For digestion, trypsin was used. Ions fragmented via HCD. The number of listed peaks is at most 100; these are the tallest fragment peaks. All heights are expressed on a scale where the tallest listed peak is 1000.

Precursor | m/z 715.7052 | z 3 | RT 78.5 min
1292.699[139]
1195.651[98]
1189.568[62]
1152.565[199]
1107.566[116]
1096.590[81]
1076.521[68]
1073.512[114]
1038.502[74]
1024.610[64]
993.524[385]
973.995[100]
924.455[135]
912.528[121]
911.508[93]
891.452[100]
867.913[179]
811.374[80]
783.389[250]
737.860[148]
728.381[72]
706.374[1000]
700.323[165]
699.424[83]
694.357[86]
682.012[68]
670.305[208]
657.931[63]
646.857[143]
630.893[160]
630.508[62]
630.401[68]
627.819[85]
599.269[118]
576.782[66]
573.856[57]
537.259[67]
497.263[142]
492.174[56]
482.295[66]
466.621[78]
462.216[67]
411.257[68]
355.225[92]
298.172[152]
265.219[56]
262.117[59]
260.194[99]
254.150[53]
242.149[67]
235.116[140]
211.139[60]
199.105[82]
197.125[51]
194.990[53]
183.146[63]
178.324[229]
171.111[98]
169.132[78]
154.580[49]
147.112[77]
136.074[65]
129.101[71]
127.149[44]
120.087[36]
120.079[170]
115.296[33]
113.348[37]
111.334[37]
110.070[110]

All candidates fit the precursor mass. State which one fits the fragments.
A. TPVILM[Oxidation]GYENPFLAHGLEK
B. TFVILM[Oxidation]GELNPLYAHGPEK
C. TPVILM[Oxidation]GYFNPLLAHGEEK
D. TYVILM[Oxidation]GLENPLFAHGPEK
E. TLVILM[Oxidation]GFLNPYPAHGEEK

Answer: C, TPVILM[Oxidation]GYFNPLLAHGEEK.

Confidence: secure
Explained peaks: y(9) 993.524, y(7) 783.389, y(6) 670.305, b(10) 1152.565, y(15)(2+) 867.913, F immonium 120.079, b(3) 298.172, y(13)(2+) 737.860, y(9)(2+) 497.263, y(16)(2+) 924.455, y(5) 599.269, y(10) 1107.566, H immonium 110.070, y(17)(2+) 973.995, b(8) 891.452, a(2) 171.111, y(11)(2+) 627.819, b(2) 199.105, y(14)(2+) 811.374, internal PV-CO 169.132, y(1) 147.112, b(7) 728.381, y(1)-H2O 129.101, b(4) 411.257, y(18)(3+) 682.012, y(4) 462.216, Y immonium 136.074, internal PL-CO 183.146, internal PL 211.139, internal FN 262.117, internal PV 197.125